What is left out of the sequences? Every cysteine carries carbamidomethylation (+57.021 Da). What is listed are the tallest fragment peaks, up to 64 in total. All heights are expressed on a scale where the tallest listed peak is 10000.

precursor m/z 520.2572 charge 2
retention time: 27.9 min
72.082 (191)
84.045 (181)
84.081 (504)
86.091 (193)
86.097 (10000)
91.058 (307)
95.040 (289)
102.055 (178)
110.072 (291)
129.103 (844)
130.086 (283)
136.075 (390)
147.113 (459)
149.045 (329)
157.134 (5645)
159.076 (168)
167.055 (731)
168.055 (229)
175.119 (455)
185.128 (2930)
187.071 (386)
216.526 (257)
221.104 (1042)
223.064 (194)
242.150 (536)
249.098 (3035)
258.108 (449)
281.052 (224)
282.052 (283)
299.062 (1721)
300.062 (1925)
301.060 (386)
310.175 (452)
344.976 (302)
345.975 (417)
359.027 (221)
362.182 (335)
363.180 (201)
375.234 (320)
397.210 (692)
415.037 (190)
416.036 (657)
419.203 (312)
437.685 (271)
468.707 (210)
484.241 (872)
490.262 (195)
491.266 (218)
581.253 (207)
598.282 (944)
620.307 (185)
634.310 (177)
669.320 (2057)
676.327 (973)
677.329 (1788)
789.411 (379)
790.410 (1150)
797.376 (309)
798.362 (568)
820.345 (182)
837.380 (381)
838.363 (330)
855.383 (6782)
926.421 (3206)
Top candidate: LAGEANSSYK
Est. probability: 0.99
Competing matches: n/a
Mods: none
Calculated mass: 1038.4982 Da
Mass error: +1.6 ppm
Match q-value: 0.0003
From protein: Uridine phosphorylase (udp, D8DYI9)
Protein's organism: Segatella baroniae
Neutral mass: 1038.500 Da
Peak annotations:
* 84.045 = E-H2O immonium
* 84.081 = K-NH3 immonium
* 86.097 = L/I immonium
* 102.055 = E immonium
* 129.103 = y1-H2O
* 130.086 = y1-NH3
* 136.075 = Y immonium
* 147.113 = y1
* 157.134 = a2
* 159.076 = int(GE-CO)
* 185.128 = b2
* 187.071 = int(GE)
* 242.150 = b3
* 258.108 = int(AGE)
* 310.175 = y2
* 397.210 = y3
* 484.241 = y4
* 581.253 = y5-NH3
* 598.282 = y5
* 669.320 = y6
* 798.362 = y7
* 837.380 = y8-H2O
* 838.363 = y8-NH3
* 855.383 = y8
* 926.421 = y9

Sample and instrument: organism=Segatella baroniae B14. The sample: strain: B14; material: cells; medium: M2-B. The digestion used trypsin. The instrument was Q Exactive HF, and the fragmentation method was HCD.